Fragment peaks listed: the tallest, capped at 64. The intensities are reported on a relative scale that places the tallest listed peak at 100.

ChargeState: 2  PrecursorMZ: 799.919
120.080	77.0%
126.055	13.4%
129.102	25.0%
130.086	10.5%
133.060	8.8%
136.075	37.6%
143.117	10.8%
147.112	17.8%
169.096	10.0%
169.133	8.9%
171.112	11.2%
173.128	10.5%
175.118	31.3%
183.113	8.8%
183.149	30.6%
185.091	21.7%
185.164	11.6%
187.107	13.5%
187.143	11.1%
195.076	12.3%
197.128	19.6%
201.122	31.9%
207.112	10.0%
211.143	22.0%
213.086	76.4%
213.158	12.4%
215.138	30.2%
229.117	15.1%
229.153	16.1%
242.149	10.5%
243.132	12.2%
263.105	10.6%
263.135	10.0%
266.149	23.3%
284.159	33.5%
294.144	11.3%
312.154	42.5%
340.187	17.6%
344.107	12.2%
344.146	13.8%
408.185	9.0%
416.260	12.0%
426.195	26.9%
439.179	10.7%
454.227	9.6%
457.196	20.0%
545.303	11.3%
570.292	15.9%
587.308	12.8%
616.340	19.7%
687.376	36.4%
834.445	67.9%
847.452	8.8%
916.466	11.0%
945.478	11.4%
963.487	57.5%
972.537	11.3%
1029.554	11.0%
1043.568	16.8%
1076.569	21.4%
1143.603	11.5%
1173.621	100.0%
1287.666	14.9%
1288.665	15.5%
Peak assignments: {"175.118": "y1 +R", "416.260": "y3 +QL", "545.303": "y4 +E", "616.340": "y5 +A", "687.376": "y6 +A", "834.445": "y7 +F", "963.487": "y8 +E", "1076.569": "y9 +L", "1173.621": "y10 +P", "1287.666": "y11 +N", "213.086": "b2 +(+26)-EG", "312.154": "b3 +V", "426.195": "b4 +N", "945.478": "y8-H2O", "195.076": "b2-H2O", "294.144": "b3-H2O", "408.185": "b4-H2O", "185.091": "a2", "284.159": "a3", "183.149": "int. PL-CO", "211.143": "int. PL", "215.138": "int. LE-CO", "242.149": "int. QL", "243.132": "int. LE", "340.187": "int. PLE", "454.227": "int. NPLE", "120.080": "immonium F", "1288.665": "y11 isotope"}
Leading candidate: (+26)-EGVNPLEFAAEQLR
Match probability: 80%

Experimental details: Protease used: trypsin. Instrument: Q Exactive Plus; fragmentation: HCD.